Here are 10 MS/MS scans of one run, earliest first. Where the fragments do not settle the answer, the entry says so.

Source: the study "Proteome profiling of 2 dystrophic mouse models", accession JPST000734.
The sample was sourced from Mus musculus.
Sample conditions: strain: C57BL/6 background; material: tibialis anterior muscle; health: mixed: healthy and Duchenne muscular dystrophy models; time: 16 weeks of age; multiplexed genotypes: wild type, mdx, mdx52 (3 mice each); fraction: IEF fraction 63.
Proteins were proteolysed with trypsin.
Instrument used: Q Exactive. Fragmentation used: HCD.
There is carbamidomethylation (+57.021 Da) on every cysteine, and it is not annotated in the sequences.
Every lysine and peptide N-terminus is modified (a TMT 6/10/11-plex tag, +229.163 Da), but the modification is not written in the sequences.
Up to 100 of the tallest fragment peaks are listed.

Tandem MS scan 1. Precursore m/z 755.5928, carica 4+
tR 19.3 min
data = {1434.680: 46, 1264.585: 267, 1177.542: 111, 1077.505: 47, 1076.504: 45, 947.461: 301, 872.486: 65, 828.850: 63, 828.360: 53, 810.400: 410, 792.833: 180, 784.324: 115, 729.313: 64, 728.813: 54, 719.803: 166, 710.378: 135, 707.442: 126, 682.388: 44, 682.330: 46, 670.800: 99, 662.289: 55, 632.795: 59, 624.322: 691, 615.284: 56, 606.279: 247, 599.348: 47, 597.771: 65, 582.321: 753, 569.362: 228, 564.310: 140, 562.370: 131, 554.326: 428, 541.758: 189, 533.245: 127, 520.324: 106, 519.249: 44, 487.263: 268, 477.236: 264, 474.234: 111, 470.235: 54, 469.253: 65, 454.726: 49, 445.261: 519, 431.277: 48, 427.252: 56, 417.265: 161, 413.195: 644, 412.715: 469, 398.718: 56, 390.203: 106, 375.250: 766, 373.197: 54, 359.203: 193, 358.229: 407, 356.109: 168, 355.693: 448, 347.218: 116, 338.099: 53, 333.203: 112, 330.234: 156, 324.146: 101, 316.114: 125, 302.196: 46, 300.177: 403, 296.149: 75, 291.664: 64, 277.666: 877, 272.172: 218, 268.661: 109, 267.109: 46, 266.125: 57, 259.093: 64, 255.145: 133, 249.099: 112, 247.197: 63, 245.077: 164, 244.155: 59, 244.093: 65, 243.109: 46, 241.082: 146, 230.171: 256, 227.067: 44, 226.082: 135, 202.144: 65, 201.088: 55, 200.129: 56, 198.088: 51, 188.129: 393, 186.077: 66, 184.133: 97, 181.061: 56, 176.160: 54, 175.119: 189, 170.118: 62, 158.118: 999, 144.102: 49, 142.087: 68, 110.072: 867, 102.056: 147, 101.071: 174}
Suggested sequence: QSHQNEEEEDEAVSTEHWHQSPR at M+1 [99%]
Calculated mass: 3017.3339 Da; Intensity explained: 63%; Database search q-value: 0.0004; Organism: Mus musculus; Measured neutral mass: 3018.342 Da (M+1 peak); Order not shown by the fragments: D10-E11
Fragment ions: 110.072 -> Imm-H, 582.321 -> b3, 624.322 -> y5, 445.261 -> b2, 412.715 -> b5++, 355.693 -> b4++, 554.326 -> a3, 810.400 -> y6, 358.229 -> b1, 947.461 -> y7, 487.263 -> y4, 1264.585 -> y10, 477.236 -> b6++, 230.171 -> whole tag, 606.279 -> b8++, 272.172 -> y2, 359.203 -> y3, 175.119 -> y1, 541.758 -> b7++, 792.833 -> b11++, 101.071 -> Imm-Q, 719.803 -> b10-NH3++, 245.077 -> ED internal, 417.265 -> a2, 330.234 -> a1, 102.056 -> Imm-E, 241.082 -> EE-H2O internal, 564.310 -> b3-H2O, 226.082 -> NE-H2O internal, 710.378 -> b4, 255.145 -> y2-NH3, 533.245 -> b7-NH3++, 316.114 -> DEA internal, 784.324 -> b11-NH3++, 249.099 -> EH-H2O internal, 1177.542 -> y9, 474.234 -> y7++, 324.146 -> HW internal, 670.800 -> b9++, 296.149 -> HW-CO internal, 244.093 -> NE internal, 469.253 -> y4-H2O, 597.771 -> b8-NH3++, 291.664 -> b3++, 259.093 -> EE internal, 632.795 -> y10++, 266.125 -> HQ internal, 427.252 -> b2-H2O, 201.088 -> EA internal, 662.289 -> b9-NH3++, 470.235 -> y4-NH3, 828.360 -> b12++, 1077.505 -> y8 13C, 267.109 -> EH internal, 682.330 -> y11++, 243.109 -> QN internal, 1434.680 -> y12, 1076.504 -> y8, 682.388 -> a4, 227.067 -> ED-H2O internal

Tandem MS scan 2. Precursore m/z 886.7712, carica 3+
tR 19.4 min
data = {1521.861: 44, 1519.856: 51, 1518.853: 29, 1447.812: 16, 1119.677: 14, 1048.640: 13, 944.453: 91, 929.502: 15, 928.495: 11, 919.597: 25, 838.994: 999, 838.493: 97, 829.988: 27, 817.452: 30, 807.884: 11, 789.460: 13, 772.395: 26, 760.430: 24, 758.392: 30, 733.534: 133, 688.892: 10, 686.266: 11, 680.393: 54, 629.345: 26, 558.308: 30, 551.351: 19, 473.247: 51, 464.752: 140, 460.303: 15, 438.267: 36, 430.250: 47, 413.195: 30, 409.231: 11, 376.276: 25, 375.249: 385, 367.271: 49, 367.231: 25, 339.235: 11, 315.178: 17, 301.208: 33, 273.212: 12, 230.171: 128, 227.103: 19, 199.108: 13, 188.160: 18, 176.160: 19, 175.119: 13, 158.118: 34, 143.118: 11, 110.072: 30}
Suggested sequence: HALEHPEPESEQN[+0.9840]GLERPGSGR at M+2 [85%]
Calculated mass: 2655.2840 Da; Intensity explained: 22%; Organism: Mus musculus; Measured neutral mass: 2657.292 Da (M+2 peak); Order not shown by the fragments: P6-N13, G14-L15, P18-G21
Fragment ions: 464.752 -> y9++, 230.171 -> whole tag, 680.393 -> b4, 473.247 -> y5, 438.267 -> b2, 817.452 -> b5, 758.392 -> y7, 110.072 -> Imm-H, 629.345 -> y6, 367.231 -> b1, 551.351 -> b3, 315.178 -> y6++, 929.502 -> y9 13C, 789.460 -> a5, 175.119 -> y1, 339.235 -> a1, 928.495 -> y9, 409.231 -> b5++

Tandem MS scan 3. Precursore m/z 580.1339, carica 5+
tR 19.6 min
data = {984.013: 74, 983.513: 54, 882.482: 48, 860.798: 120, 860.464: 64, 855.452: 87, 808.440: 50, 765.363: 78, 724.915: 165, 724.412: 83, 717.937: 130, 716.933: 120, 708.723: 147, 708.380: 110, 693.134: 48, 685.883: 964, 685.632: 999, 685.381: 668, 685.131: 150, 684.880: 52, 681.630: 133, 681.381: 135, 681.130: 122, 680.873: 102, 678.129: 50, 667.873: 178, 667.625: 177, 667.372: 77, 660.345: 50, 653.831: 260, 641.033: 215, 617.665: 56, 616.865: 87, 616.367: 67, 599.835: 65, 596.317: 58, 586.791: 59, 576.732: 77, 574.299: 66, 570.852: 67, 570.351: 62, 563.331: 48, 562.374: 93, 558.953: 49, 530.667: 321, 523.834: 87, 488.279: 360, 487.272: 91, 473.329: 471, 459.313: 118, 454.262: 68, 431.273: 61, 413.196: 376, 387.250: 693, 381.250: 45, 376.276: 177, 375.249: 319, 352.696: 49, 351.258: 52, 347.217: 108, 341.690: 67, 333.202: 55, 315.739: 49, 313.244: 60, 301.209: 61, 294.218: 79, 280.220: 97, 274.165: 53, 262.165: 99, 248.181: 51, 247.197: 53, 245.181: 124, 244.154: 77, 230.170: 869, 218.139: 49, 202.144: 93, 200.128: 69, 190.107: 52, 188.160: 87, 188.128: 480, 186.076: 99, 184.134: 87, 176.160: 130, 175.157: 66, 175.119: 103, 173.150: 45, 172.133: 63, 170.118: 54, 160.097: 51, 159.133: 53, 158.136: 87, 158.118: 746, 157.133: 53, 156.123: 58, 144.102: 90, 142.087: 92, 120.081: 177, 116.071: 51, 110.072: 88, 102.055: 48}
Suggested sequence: KADSDSEDKGEESKPK at M+1 [99%]
Calculated mass: 2894.6211 Da; Intensity explained: 27%; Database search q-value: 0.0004; Organism: Mus musculus; Measured neutral mass: 2895.633 Da (M+1 peak); Order not shown by the fragments: A2-D3, S4-D5, S6-E7, G10-E11, S13-K14
Fragment ions: 230.170 -> whole tag, 387.250 -> b3++, 473.329 -> y2, 488.279 -> b5++, 530.667 -> y8+++, 653.831 -> b8++, 641.033 -> y11+++, 376.276 -> y1, 459.313 -> y4++, 708.380 -> y13+++, 523.834 -> y5++, 616.865 -> y7++, 294.218 -> b1++, 596.317 -> b7++, 808.440 -> b14+++, 660.345 -> b12+++, 102.055 -> Imm-E

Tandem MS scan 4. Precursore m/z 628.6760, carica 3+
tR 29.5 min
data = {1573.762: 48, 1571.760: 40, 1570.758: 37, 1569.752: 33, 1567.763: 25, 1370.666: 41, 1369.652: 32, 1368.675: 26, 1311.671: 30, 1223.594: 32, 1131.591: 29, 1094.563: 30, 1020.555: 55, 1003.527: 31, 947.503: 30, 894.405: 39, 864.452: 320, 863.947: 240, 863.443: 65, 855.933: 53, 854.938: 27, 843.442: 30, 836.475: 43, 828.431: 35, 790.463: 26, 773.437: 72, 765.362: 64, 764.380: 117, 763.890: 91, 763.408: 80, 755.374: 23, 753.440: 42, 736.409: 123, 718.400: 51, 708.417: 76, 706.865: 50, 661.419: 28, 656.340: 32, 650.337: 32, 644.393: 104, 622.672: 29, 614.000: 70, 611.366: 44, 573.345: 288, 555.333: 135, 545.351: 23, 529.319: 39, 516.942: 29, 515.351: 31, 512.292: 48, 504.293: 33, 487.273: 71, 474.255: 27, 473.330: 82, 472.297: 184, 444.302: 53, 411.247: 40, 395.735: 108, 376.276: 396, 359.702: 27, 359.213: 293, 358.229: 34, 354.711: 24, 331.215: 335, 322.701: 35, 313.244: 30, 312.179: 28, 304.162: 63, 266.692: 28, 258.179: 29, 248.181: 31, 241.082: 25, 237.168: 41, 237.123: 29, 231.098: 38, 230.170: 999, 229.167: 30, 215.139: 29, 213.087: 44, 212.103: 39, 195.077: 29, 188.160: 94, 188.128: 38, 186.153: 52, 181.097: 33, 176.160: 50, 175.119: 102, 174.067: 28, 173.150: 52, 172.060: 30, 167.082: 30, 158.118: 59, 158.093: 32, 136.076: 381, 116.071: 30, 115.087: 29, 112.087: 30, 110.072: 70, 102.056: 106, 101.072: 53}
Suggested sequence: no peptide assigned
Measured neutral mass: 1883.006 Da

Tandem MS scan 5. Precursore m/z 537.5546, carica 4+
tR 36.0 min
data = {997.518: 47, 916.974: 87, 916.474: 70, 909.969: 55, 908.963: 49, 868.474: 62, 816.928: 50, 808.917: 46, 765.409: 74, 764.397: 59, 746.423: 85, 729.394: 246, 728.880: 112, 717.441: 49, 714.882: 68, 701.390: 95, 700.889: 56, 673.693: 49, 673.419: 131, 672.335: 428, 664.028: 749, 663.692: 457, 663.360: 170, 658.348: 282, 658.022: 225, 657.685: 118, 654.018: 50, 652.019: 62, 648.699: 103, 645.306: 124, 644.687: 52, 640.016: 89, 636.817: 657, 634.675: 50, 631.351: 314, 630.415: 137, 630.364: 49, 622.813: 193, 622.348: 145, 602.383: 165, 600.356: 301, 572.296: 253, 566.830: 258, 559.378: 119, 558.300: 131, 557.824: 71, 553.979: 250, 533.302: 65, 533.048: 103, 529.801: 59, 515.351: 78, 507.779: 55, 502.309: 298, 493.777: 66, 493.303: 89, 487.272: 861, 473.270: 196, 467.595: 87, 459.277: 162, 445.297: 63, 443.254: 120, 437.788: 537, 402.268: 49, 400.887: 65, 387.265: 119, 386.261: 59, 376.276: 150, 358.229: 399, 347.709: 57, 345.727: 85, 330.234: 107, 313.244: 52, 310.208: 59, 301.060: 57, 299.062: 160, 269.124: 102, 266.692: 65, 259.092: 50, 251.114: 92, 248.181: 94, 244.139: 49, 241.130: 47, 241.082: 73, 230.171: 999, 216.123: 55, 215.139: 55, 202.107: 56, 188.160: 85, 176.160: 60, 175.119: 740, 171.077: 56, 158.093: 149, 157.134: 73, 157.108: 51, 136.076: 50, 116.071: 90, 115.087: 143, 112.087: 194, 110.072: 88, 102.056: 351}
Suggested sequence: QELEREEEALASKR at M+1 [99%]
Calculated mass: 2145.1795 Da; Intensity explained: 62%; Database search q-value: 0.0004; Organism: Mus musculus; Measured neutral mass: 2146.189 Da (M+1 peak); Order not shown by the fragments: none
Fragment ions: 230.171 -> whole tag, 487.272 -> b2, 175.119 -> y1, 636.817 -> b8++, 437.788 -> y6++, 672.335 -> b9++, 358.229 -> b1, 102.056 -> Imm-E, 631.351 -> y9++, 600.356 -> b3, 502.309 -> y7++, 566.830 -> y8++, 572.296 -> b7++, 553.979 -> y12+++, 729.394 -> b4, 473.270 -> y10+++, 112.087 -> Imm-R-NH3, 602.383 -> y3-NH3, 459.277 -> a2, 158.093 -> y1-NH3, 622.348 -> y9-H2O++, 673.419 -> y4-NH3, 443.254 -> b5++, 728.880 -> b10++, 330.234 -> a1, 533.048 -> p-NH3++++, 701.390 -> y10-NH3++ 13C, 493.303 -> y7-H2O++, 345.727 -> y4++, 515.351 -> y2-NH3, 765.409 -> y11-NH3++, 241.082 -> EE-H2O internal, 557.824 -> y8-H2O++, 533.302 -> p-NH3++++ 13C, 266.692 -> y2++, 445.297 -> SK internal, 868.474 -> b5-NH3, 310.208 -> y3++, 764.397 -> b11++, 700.889 -> y10-NH3++, 507.779 -> b6++, 157.108 -> y1-H2O, 259.092 -> EE internal, 402.268 -> y5++, 997.518 -> b6-NH3

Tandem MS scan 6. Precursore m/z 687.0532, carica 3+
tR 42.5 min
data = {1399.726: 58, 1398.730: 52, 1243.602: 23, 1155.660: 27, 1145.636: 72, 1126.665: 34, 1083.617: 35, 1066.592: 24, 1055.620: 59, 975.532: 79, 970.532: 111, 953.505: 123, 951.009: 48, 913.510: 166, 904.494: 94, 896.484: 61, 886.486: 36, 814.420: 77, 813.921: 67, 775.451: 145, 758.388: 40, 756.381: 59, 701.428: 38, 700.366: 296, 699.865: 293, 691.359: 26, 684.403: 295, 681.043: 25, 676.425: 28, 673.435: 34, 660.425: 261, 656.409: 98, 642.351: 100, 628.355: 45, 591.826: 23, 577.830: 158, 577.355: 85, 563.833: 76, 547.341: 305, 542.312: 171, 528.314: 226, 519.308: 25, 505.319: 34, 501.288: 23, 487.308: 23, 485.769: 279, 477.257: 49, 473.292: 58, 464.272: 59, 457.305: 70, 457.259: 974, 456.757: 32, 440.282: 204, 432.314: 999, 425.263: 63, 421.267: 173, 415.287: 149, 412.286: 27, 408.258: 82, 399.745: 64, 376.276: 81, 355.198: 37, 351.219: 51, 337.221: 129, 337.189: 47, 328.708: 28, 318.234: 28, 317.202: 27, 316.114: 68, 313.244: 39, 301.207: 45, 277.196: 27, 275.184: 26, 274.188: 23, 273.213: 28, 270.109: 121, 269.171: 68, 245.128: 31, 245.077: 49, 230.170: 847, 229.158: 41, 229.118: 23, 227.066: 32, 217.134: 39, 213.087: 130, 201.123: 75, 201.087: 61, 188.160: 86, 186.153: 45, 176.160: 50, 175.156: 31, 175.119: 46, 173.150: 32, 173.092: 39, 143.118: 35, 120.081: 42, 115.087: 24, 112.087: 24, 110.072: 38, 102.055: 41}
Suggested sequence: ARAEAQARAEAEAQK at M+1 [65%]
Measured neutral mass: 2058.138 Da (M+1 peak)
Fragment ions: 230.170 -> whole tag, 440.282 -> b2-NH3, 542.312 -> b8++, 577.830 -> b9++, 775.451 -> y5, 642.351 -> b10++, 904.494 -> y6, 376.276 -> y1, 975.532 -> y7, 457.305 -> b2, 1055.620 -> a8, 464.272 -> b7++, 301.207 -> b1, 229.158 -> b2++, 102.055 -> Imm-E, 886.486 -> y6-H2O, 1083.617 -> b8, 273.213 -> a1, 681.043 -> p-NH3+++, 1066.592 -> b8-NH3, 112.087 -> Imm-R-NH3, 487.308 -> y2-NH3

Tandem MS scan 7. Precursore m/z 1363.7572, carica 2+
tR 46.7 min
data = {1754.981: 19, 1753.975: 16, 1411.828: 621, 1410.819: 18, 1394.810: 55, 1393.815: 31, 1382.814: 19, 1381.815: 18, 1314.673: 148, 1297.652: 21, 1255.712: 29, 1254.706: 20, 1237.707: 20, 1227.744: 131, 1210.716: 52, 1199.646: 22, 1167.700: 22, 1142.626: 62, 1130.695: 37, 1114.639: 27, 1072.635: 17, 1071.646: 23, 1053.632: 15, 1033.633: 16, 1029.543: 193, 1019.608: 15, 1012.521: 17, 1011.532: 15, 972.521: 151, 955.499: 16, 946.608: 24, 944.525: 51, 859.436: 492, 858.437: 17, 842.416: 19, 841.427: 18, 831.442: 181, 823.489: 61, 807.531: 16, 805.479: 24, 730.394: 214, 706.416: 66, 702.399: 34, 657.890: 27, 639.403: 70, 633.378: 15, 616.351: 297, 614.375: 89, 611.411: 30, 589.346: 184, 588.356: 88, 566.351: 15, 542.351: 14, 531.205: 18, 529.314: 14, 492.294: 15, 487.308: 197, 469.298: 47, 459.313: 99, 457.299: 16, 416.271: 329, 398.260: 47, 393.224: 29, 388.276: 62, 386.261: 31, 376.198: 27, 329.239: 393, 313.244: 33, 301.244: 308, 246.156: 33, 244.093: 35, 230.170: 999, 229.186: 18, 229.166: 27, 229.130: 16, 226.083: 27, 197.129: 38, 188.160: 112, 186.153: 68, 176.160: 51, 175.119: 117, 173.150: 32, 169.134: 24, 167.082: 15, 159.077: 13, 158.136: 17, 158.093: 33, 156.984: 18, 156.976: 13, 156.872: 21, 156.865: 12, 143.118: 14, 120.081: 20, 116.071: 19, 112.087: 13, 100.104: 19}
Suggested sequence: VSAENEIGIGDPSPPSKPVFAR at M+1 [99%]
Calculated mass: 2724.4852 Da; Intensity explained: 86%; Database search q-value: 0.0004; Organism: Mus musculus; Measured neutral mass: 2725.500 Da (M+1 peak); Order not shown by the fragments: P12-S13
Fragment ions: 230.170 -> whole tag, 1411.828 -> y11, 859.436 -> b6, 329.239 -> b1, 416.271 -> b2, 301.244 -> a1, 616.351 -> b4, 730.394 -> b5, 487.308 -> b3, 1029.543 -> b8, 589.346 -> y5, 831.442 -> a6, 972.521 -> b7, 1314.673 -> b11, 1227.744 -> y9, 175.119 -> y1, 459.313 -> a3, 588.356 -> a4, 639.403 -> PPSK internal, 706.416 -> y11++, 1142.626 -> b9, 388.276 -> a2, 823.489 -> PSPPSK internal, 1394.810 -> y11-NH3, 1210.716 -> y9-NH3, 944.525 -> a7, 398.260 -> b2-H2O, 469.298 -> b3-H2O, 197.129 -> PV internal, 1130.695 -> y8, 244.093 -> EN internal, 702.399 -> a5, 246.156 -> y2, 158.093 -> y1-NH3, 1393.815 -> y11-H2O, 393.224 -> y3, 376.198 -> y3-NH3, 1114.639 -> a9, 226.083 -> EN-H2O internal, 946.608 -> y6, 169.134 -> PV-CO internal, 1199.646 -> b10, 1297.652 -> b11-NH3, 120.081 -> Imm-F, 842.416 -> b6-NH3, 1754.981 -> y15 13C, 841.427 -> b6-H2O, 1012.521 -> b8-NH3, 1033.633 -> y7, 955.499 -> b7-NH3, 229.130 -> y2-NH3, 1753.975 -> y15, 492.294 -> y4, 1011.532 -> b8-H2O, 542.351 -> PSK internal, 159.077 -> SA internal, 112.087 -> Imm-R-NH3

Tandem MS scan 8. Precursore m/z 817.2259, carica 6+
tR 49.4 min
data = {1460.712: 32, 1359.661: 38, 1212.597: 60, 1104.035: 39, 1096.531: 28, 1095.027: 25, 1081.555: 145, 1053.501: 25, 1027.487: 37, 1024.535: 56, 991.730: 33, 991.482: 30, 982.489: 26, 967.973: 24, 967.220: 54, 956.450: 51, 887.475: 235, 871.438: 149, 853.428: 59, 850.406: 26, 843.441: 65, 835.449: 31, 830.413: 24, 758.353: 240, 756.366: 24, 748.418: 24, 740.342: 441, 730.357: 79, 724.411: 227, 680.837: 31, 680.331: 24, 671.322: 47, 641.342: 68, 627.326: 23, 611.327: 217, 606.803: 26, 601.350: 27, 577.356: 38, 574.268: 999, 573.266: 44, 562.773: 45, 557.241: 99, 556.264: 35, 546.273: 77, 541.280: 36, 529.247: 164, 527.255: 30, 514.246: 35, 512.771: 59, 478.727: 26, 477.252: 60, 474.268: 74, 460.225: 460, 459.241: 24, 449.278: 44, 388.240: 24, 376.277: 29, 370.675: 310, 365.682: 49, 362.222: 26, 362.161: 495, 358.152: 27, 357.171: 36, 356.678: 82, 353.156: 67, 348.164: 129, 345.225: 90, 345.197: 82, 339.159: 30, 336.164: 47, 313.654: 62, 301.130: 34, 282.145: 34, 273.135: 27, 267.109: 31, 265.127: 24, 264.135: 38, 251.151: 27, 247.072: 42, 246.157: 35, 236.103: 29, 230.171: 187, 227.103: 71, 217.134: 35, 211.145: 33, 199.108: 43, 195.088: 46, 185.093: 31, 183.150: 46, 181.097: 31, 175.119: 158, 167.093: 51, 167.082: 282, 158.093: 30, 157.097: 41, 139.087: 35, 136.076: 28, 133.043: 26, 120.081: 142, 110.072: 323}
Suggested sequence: DDNPSLPPFERPEAEAM[+15.9949]CTSFKEN[+0.9840]PTTFMGHYLHEVAR at M+2 [55%]; DDNPSLPPFERPEAEAM[+15.9949]CTSFKENPTTFMGHYLHEVAR at M+3 [20%]
Either deamidation, or the instrument picked a heavier isotope.
Measured neutral mass: 4897.312 Da (M+2 peak)
Fragment ions, taking the likeliest candidate: 574.268 -> b3, 460.225 -> b2, 740.342 -> b5-H2O, 110.072 -> Imm-H, 167.082 -> PS-H2O internal, 758.353 -> b5, 887.475 -> y7, 724.411 -> y6, 611.327 -> y5, 230.171 -> whole tag, 175.119 -> y1, 871.438 -> b6, 1081.555 -> y9, 120.081 -> Imm-F, 557.241 -> b3-NH3, 345.225 -> y3, 345.197 -> b1, 730.357 -> a5, 546.273 -> a3, 474.268 -> y4, 227.103 -> PE internal, 843.441 -> a6, 512.771 -> y8++, 853.428 -> b6-H2O, 1024.535 -> y8, 167.093 -> GH-CO internal, 671.322 -> b4, 195.088 -> GH internal, 183.150 -> LP-CO internal, 199.108 -> PT internal, 157.097 -> PS-CO internal, 1359.661 -> y11, 541.280 -> y9++, 246.157 -> y2, 301.130 -> HY internal, 211.145 -> LP internal, 1460.712 -> y12, 267.109 -> HE internal, 185.093 -> PS internal, 181.097 -> PT-H2O internal, 680.837 -> y11++ 13C, 158.093 -> y1-NH3, 136.076 -> Imm-Y, 251.151 -> LH internal, 358.152 -> GHY internal, 273.135 -> HY-CO internal, 133.043 -> Imm-C(cam), 606.803 -> y10++, 756.366 -> PFERPE internal, 680.331 -> y11++, 627.326 -> PPFER internal

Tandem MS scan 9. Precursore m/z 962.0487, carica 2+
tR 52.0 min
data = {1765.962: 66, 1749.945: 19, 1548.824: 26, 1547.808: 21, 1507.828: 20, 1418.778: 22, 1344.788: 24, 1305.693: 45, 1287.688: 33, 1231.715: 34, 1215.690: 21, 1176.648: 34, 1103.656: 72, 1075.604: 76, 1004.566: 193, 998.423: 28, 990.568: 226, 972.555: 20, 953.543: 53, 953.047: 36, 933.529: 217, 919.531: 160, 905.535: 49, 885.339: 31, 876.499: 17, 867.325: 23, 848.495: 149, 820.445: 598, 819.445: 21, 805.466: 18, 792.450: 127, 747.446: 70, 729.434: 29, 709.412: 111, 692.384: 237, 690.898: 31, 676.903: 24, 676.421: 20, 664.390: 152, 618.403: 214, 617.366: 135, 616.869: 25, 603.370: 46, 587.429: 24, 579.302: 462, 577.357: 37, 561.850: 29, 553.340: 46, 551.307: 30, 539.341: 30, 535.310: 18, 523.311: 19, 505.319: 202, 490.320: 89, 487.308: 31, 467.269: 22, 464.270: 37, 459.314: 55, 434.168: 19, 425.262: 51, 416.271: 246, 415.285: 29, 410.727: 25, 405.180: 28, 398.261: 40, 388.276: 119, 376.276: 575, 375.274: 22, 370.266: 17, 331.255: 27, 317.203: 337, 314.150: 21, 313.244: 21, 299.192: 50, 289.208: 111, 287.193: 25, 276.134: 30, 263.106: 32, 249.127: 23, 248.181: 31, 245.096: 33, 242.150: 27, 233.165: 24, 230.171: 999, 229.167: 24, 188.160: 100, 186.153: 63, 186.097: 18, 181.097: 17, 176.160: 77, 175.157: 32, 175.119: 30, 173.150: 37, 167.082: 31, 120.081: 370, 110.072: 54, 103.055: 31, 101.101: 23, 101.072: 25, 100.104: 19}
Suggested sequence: SVM[+31.9898]LQIAATELEK [90%]
Calculated mass: 1922.0800 Da; Precursor error: +1.5 ppm; Intensity explained: 72%; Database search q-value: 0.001; Organism: Mus musculus; Measured neutral mass: 1922.083 Da; Order not shown by the fragments: none
Fragment ions: 230.171 -> whole tag, 820.445 -> b5, 376.276 -> y1, 579.302 -> b3, 317.203 -> b1, 416.271 -> b2, 692.384 -> b4, 990.568 -> y7, 933.529 -> b6, 618.403 -> y3, 505.319 -> y2, 1004.566 -> b7, 919.531 -> y6, 664.390 -> y10-NH3++, 848.495 -> y5, 792.450 -> a5, 388.276 -> a2, 289.208 -> a1, 1075.604 -> b8, 1103.656 -> y8, 747.446 -> y4, 953.543 -> p-NH3++, 905.535 -> a6, 1305.693 -> b10, 398.261 -> b2-H2O, 953.047 -> p-H2O++, 1231.715 -> y9, 1176.648 -> b9, 1287.688 -> b10-H2O, 263.106 -> VM[+31.9898] internal, 487.308 -> y2-H2O, 551.307 -> a3, 729.434 -> y4-H2O, 405.180 -> M[+31.9898]LQ internal, 242.150 -> LQ internal, 1548.824 -> b12 13C, 101.072 -> Imm-Q, 1344.788 -> y10, 1418.778 -> b11, 1547.808 -> b12, 972.555 -> y7-H2O, 1507.828 -> y11

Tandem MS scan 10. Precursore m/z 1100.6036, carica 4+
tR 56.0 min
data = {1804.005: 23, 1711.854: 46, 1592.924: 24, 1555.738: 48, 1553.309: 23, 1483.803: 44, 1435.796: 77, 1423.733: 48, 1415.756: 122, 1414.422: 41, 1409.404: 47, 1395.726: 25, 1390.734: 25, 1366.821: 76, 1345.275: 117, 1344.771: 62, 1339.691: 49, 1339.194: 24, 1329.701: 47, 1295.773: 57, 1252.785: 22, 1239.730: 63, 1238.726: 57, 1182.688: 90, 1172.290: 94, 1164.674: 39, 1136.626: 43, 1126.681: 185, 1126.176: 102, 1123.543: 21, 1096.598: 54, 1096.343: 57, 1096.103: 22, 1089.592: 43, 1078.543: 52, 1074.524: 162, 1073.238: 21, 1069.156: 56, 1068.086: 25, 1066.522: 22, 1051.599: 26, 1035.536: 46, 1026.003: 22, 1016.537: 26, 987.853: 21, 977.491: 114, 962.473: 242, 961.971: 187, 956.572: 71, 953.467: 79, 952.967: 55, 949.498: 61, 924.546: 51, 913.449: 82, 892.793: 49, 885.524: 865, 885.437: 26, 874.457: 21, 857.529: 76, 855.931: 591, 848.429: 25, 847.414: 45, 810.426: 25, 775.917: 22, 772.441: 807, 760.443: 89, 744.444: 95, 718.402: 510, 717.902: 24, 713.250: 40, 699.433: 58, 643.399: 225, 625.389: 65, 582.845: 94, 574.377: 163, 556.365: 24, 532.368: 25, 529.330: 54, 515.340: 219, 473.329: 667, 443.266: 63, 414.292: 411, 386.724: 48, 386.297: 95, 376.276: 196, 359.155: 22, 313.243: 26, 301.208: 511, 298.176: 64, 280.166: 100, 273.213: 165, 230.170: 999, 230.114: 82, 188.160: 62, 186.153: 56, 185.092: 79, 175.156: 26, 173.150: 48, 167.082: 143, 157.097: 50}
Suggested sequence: AITQELPSLLGSIGLGKNPGAPN[+0.9840]CDKTGCGETPK at M+1 [90%]
Calculated mass: 4397.3746 Da; Intensity explained: 83%; Organism: Mus musculus; Measured neutral mass: 4398.385 Da (M+1 peak); Order not shown by the fragments: P7-L9, G11-I13, G14-L15, G16-K17, G20-A21, G28-C29, G30-E31
Fragment ions: 230.170 -> whole tag, 885.524 -> b6, 772.441 -> b5, 473.329 -> y2, 855.931 -> y11++, 301.208 -> b1, 718.402 -> y9++, 414.292 -> b2, 962.473 -> y13++ 13C, 643.399 -> b4, 515.340 -> b3, 376.276 -> y1, 961.971 -> y13++, 1126.681 -> b18++ 13C, 273.213 -> a1, 574.377 -> y3, 1074.524 -> y16++, 167.082 -> PS-H2O internal, 1345.275 -> b23++ 13C, 977.491 -> y7, 1126.176 -> b18++, 280.166 -> LPS-H2O internal, 744.444 -> a5, 386.297 -> a2, 1182.688 -> b9, 760.443 -> y5, 913.449 -> y12++, 230.114 -> TQ internal, 185.092 -> PS internal, 953.467 -> y13-NH3++, 1435.796 -> y9, 857.529 -> a6, 625.389 -> b4-H2O, 298.176 -> LPS internal, 1344.771 -> b23++, 949.498 -> y21+++, 1238.726 -> b21++, 1295.773 -> b10, 1069.156 -> b17++, 952.967 -> y13-H2O++, 529.330 -> GKN internal, 1078.543 -> y8, 157.097 -> PS-CO internal, 892.793 -> y19+++, 1423.733 -> y21++, 847.414 -> y11-NH3++, 1164.674 -> b9-H2O, 1051.599 -> b8-H2O, 556.365 -> y3-H2O, 1592.924 -> b14-NH3, 359.155 -> TQE internal, 775.917 -> y10++, 1026.003 -> y15++, 1096.103 -> p-NH3++++